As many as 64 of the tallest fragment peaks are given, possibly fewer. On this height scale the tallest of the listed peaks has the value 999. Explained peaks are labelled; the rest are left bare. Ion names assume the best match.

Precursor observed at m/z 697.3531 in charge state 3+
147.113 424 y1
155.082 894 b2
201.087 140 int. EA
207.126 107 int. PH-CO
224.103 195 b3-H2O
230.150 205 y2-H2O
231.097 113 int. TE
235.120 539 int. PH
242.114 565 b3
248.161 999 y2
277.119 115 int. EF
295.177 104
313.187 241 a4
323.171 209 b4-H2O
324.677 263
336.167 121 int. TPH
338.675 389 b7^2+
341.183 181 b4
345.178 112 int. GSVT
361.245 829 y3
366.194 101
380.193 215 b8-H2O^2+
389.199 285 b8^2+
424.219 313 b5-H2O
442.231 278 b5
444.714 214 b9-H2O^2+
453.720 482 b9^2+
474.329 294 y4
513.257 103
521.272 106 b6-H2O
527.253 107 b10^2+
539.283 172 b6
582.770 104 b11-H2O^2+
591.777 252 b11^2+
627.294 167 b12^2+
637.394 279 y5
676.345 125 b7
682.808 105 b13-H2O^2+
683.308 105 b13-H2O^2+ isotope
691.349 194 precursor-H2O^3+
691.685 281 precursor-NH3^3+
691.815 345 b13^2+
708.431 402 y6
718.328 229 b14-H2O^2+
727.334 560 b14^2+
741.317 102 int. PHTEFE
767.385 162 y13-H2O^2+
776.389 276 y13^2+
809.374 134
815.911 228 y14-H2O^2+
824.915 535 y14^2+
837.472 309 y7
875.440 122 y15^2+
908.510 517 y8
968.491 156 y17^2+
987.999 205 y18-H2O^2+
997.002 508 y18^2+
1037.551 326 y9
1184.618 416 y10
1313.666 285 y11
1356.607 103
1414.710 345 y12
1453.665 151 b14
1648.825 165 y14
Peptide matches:
  PGSVTPHTEFEAEAYILTK (0.90)
PTMs: none | Calculated mass: 2089.0368 Da | Precursor mass error: +0.3 ppm | Cleavages seen: 18 of 18 | Observed mass: 2089.037 Da

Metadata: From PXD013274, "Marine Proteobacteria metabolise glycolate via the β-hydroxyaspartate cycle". Organism(s): Paracoccus denitrificans PD1222. Recorded for this sample: strain: PD1222; material: cells; time: mid-exponential phase; extract: SDS lysate, tryptic peptides (SP3). Proteins were subjected to digestion with trypsin. MS/MS acquired on Q Exactive.